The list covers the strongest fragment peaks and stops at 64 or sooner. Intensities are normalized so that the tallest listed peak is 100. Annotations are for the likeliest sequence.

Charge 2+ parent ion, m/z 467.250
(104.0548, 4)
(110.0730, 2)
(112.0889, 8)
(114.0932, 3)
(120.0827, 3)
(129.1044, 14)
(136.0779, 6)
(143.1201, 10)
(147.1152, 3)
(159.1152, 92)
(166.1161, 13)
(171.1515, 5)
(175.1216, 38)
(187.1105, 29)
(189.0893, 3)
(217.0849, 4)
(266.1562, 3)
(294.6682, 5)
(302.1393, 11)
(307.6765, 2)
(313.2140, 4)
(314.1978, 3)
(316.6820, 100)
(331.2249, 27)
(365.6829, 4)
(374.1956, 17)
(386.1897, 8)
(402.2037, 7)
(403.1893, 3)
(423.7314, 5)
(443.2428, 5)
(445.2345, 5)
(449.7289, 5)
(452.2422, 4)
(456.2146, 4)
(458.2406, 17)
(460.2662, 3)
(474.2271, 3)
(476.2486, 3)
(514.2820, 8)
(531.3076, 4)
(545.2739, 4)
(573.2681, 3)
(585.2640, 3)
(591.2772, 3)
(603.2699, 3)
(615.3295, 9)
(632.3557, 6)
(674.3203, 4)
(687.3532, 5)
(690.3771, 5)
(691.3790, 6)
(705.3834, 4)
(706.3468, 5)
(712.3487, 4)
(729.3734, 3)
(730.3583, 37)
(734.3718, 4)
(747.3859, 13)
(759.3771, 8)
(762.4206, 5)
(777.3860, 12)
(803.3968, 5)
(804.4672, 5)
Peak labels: {"112.0889": "Imm-R-NH3", "159.1152": "a2", "175.1216": "y1", "187.1105": "b2", "189.0893": "internal DT-CO", "217.0849": "internal DT", "266.1562": "y4(2+)", "302.1393": "b3", "307.6765": "y5-H2O(2+)", "313.2140": "y2-H2O", "314.1978": "y2-NH3", "316.6820": "y5(2+)", "331.2249": "y2", "365.6829": "y6-NH3(2+)", "374.1956": "y6(2+)", "403.1893": "b4", "423.7314": "y7(2+)", "443.2428": "y3-NH3", "456.2146": "b5-H2O", "458.2406": "precursor-H2O(2+)", "460.2662": "y3", "474.2271": "b5", "514.2820": "y4-NH3", "531.3076": "y4", "585.2640": "b6-H2O", "603.2699": "b6", "615.3295": "y5-NH3", "632.3557": "y5", "729.3734": "y6-H2O", "730.3583": "y6-NH3", "747.3859": "y6", "759.3771": "b7"}
Matches:
1) SVDTAERR | 99%
PTMs: none; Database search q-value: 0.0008; Organism: Brochothrix thermosphacta; Neutral mass: 932.485 Da; Cleavage: one end was not made by the enzyme; Residues the ladder does not order: none

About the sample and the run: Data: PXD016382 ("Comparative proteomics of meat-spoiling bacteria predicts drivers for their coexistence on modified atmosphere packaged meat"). Conditions of this sample: material: bacterial cells; medium: meat simulation medium; time: exponential growth phase. Proteolysis was carried out with trypsin. Setup: Q Exactive HF-X, HCD.